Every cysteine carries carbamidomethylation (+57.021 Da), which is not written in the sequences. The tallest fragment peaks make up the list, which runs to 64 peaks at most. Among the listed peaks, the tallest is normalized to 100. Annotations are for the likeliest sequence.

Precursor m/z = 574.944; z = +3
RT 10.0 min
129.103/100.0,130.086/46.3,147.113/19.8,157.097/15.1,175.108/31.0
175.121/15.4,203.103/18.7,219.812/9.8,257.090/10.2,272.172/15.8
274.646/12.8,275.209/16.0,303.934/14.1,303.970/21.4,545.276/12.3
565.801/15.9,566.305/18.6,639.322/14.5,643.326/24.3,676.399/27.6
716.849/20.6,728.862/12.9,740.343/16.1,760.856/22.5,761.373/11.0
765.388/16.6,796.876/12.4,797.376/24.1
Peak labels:
- y1 +K, 147.113
- y2 +K, 275.209
- y6, 676.399
- y10²⁺, 565.801
- y11²⁺ +M(ox), 639.322
- y13²⁺ +DQ, 760.856
- b2 +TT, 203.103
- y1-H2O, 129.103
- y1-NH3, 130.086
- y13-CH4SO²⁺, 728.862
- a2, 175.108
- y10²⁺+i, 566.305
Assignment: TTDQM(ox)GM(ox)HISSQVKK
Reliability: very likely
Intensity explained: 58%; Backbone bonds with an ion: 6 of 14; Species: Mus musculus; Order taken from the database: D3-Q4, G6-I9, S10-V13

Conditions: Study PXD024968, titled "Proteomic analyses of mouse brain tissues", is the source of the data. Organism: Mus musculus. Peptides were generated by digestion with trypsin. The spectra come from Q Exactive HF, and fragmentation was by HCD.